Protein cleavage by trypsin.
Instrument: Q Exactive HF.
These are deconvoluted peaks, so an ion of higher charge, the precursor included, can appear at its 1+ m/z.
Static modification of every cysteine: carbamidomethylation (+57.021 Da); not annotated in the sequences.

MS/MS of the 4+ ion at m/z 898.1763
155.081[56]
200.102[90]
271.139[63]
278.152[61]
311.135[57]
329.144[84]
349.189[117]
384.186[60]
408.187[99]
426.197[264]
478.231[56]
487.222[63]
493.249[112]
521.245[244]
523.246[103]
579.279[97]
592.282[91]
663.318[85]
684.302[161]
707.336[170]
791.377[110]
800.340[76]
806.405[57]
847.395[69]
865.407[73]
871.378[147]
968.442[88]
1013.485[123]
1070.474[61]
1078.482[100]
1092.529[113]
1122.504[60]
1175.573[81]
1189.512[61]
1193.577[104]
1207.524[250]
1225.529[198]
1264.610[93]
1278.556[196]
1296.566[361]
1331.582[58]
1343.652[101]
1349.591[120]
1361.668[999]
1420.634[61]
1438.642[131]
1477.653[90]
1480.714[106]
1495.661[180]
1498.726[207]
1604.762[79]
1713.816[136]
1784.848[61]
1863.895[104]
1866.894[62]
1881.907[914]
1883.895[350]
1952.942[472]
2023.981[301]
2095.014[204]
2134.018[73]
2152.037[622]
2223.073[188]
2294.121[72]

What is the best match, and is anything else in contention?
SSGPPPPSGTSGSEAAAGAAAPASQHPATGTGAVQTEAMK
Probability correct: 0.99

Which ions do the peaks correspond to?
int GP 155.081 | int AAG 200.102 | int AAAG 271.139 | y2 278.152 | b4-H2O 311.135 | b4 329.144 | y3 349.189 | int PASQ 384.186 | b5-H2O 408.187 | b5 426.197 | y4 478.231 | int PASQH 521.245 | b6 523.246 | y5 579.279 | b8 707.336 | y7 806.405 | b10-H2O 847.395 | b10 865.407 | b13-H2O 1078.482 | y11 1092.529 | y12-H2O 1175.573 | y12 1193.577 | b14-H2O 1207.524 | b14 1225.529 | y13 1264.610 | b15-H2O 1278.556 | b15 1296.566 | y14-H2O 1343.652 | b16-H2O 1349.591 | y14 1361.668 | b17-H2O 1420.634 | b17 1438.642 | b18-H2O 1477.653 | y15-H2O 1480.714 | b18 1495.661 | y15 1498.726 | y17 1713.816 | y18 1784.848 | y19-H2O 1863.895 | y19 1881.907 | y20 1952.942 | y21 2023.981 | y22 2095.014 | y23-H2O 2134.018 | y23 2152.037 | y24 2223.073 | y25 2294.121

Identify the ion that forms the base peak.
m/z 1361.668 corresponds to y14, i.e. the last 14 residues (PATGTGAVQTEAMK), charge 1+.

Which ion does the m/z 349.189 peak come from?
The peak at m/z 349.189 is assigned to y3, which represents the last 3 residues (AMK), charge 1+.

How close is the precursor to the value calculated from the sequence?
Calculated m/z: 898.1760; error: +0.3 ppm.

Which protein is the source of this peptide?
Caprin-1 isoform X2 (Caprin1, A0A9J7JVV4), residues 14 to 53.